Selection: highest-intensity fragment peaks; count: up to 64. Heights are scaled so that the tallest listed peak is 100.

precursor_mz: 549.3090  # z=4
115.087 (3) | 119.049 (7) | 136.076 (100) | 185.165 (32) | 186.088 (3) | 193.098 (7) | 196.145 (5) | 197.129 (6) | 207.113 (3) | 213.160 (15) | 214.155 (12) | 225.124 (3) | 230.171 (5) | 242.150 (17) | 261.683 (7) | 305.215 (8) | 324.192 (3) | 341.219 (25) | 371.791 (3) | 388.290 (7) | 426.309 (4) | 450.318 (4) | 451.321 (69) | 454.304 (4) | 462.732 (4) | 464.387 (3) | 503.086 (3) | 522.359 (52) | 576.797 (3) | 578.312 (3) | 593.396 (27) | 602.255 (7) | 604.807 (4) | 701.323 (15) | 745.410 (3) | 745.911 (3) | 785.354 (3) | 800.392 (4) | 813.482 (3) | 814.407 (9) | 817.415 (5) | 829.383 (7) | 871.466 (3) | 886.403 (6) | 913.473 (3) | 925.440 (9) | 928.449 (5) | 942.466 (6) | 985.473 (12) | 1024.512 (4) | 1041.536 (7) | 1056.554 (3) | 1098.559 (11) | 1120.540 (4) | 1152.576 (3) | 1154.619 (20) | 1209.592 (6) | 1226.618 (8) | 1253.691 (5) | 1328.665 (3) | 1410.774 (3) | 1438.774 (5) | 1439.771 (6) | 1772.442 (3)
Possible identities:
1. VLQIVTNRDDVQGYAAK(tmtpro), 0.99
Mods: a TMTpro tag on K17
Matched intensity: 65%
Bond coverage: 10 of 16
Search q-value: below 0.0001
Labelled peaks: y1 at 451.321; y2 at 522.359; y2^2 at 261.683; y3 at 593.396; y5 at 813.482; b2 at 213.160; b3 at 341.219; b4 at 454.304; b10 at 1154.619; b11 at 1253.691; b13 at 1438.774; b3-NH3 at 324.192; a2 at 185.165; a4 at 426.309; a13 at 1410.774; internal-QG at 186.088; internal-LQ-CO at 214.155; internal-LQ at 242.150; immonium Y at 136.076; tag ion at 305.215; b13 isotope at 1439.771

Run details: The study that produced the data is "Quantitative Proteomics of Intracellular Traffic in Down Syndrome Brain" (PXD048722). The sample under study is from Mus musculus. Sample conditions: strain: Ts65Dn x B6C3F1 offspring; material: cerebral cortex synaptic fraction; extract: Triton-insoluble synaptic fraction. Digested with trypsin. MS used: Orbitrap Fusion.